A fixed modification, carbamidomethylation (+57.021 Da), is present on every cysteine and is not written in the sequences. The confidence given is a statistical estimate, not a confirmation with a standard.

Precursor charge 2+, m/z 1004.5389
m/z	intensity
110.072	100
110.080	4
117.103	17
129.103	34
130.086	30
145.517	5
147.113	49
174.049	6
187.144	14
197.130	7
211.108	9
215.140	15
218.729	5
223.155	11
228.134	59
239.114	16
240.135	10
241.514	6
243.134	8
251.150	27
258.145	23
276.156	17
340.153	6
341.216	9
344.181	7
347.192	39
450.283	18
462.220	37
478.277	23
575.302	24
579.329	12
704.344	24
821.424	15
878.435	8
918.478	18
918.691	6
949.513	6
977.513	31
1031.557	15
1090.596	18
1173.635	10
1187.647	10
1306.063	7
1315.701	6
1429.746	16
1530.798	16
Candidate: VQLHTNQGVITIELDAEK (prob. 0.99)
Modifications: none
Elemental formula: C87H146N24O30
Bond coverage: 15 of 17
Species: Cupriavidus necator
Precursor neutral mass: 2007.063 Da
Residues whose order the peaks leave open: V1-Q2, T11-I12
Fragment ions: 147.11 y1 +K, 276.16 y2 +E, 347.19 y3 +A, 462.22 y4 +D, 575.30 y5 +L, 704.34 y6 +E, 918.48 y8 +TI, 1031.56 y9 +I, 1187.65 y11 +GV, 1315.70 y12 +Q, 1429.75 y13 +N, 1530.80 y14 +T, 228.13 b2 +VQ, 341.22 b3 +L, 478.28 b4 +H, 579.33 b5 +T, 821.42 b7 +NQ, 878.44 b8 +G, 977.51 b9 +V, 1090.60 b10 +I, 129.10 y1-18, 130.09 y1-17, 258.15 y2-18, 211.11 b2-17, 1173.64 b11-18, 450.28 a4, 949.51 a9, 187.14 int. IT-28, 215.14 int. IT, 223.16 int. LH-28, 239.11 int. HT, 243.13 int. IE, 251.15 int. LH, 344.18 int. TIE, 110.07 immonium H

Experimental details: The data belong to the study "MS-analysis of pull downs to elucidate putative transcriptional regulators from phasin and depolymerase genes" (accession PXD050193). The biological source of the sample is Cupriavidus necator H16. Sample details: strain: Re2058/pCB113 (derived from H16); material: promoter pull-down eluate from crude protein extract; medium: mineral salts medium with canola oil and urea; treatment: promoter DNA pull-down. Digestion was done with trypsin. Data acquired on Q Exactive HF. Charge deconvolution was applied to those fragments whose charge was readable.